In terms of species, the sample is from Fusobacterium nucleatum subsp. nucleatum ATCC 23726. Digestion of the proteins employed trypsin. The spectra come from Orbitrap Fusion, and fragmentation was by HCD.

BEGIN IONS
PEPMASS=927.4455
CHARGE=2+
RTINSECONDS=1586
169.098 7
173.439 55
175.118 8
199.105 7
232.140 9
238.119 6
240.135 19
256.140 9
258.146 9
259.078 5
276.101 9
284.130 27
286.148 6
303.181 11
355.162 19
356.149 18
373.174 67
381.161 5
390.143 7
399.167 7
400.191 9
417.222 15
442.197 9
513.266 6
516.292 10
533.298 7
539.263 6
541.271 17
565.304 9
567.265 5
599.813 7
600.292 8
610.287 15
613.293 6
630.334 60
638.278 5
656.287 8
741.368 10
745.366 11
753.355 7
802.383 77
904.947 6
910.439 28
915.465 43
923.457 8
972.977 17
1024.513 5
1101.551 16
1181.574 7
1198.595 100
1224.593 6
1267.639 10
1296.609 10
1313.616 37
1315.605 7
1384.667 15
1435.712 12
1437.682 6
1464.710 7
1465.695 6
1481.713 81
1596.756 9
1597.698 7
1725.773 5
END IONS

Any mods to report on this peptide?
Yes; formylation on S6.

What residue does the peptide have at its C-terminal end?
R, that is, arginine.

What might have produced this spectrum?
KEDPAS(fo)PWLGDNVNAGR, 90%

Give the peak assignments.
169.098 = PA internal | 175.118 = y1 | 232.140 = y2 | 240.135 = b2-H2O | 258.146 = b2 | 286.148 = y3-NH3 | 303.181 = y3 | 355.162 = b3-H2O | 356.149 = b3-NH3 | 373.174 = b3 | 399.167 = S(fo)PW internal | 400.191 = y4-NH3 | 417.222 = y4 | 513.266 = a5 | 516.292 = y5 | 541.271 = b5 | 599.813 = y11++ | 613.293 = y6-NH3 | 630.334 = y6 | 638.278 = b6-H2O | 656.287 = b6 | 741.368 = y14++ | 745.366 = y7 | 753.355 = b7 | 802.383 = y8 | 915.465 = y9 | 1101.551 = y10 | 1181.574 = y11-NH3 | 1198.595 = y11 | 1296.609 = y12-NH3 | 1313.616 = y12 | 1384.667 = y13 | 1437.682 = b13 | 1464.710 = y14-NH3 | 1481.713 = y14 | 1596.756 = y15 | 1725.773 = y16